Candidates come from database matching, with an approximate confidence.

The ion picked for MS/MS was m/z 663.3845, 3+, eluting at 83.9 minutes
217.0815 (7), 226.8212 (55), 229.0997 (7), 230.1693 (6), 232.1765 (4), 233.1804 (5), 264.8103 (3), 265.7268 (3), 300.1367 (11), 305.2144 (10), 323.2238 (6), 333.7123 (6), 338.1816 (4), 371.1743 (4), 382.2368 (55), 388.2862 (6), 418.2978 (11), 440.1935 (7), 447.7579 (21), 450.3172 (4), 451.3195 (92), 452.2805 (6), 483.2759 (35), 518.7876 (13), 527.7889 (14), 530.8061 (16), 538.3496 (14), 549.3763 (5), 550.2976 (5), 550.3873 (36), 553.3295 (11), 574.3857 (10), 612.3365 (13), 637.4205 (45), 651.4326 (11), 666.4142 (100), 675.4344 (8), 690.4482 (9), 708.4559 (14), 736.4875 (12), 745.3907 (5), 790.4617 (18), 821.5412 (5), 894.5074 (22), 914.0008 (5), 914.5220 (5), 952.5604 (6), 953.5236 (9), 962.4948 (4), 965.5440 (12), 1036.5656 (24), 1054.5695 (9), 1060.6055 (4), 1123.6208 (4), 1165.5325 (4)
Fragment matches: 217.08: int(SE) | 229.10: int(PM) | 300.14: int(PMA) | 305.21: intact tag | 371.17: int(PMAA) | 451.32: y1 | 452.28: b1 | 550.39: y2 | 553.33: b2 | 637.42: y3 | 666.41: b3 | 736.49: y4 | 894.51: b5 | 952.56: y6 | 965.54: b6 | 1123.62: b8
Rank 1: [TMTpro]-FTLPMAASEVSVK[TMTpro]
Estimated probability: 0.99
Other possibilities: nothing close
Modifications: a TMTpro tag on the N-terminus and a TMTpro tag on K13 | Monoisotopic mass: 1987.1309 Da | Error: +0.4 ppm | Matched intensity: 46% | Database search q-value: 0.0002 | Protein match: Basal-body rod modification protein FlgD (flgD, Q6MHY7) | Species: Bdellovibrio bacteriovorus | Precursor neutral mass: 1987.132 Da

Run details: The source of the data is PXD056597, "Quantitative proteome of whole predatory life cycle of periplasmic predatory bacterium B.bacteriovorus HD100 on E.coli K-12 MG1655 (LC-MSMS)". Source species: Bdellovibrio bacteriovorus HD100. Recorded for this sample: strain: HD100 and K-12 MG1655; material: cell pellet; genotype: wild type; medium: Ca/HEPES buffer. The proteins were cleaved with trypsin. Tandem mass spectra were obtained on Orbitrap Fusion Lumos.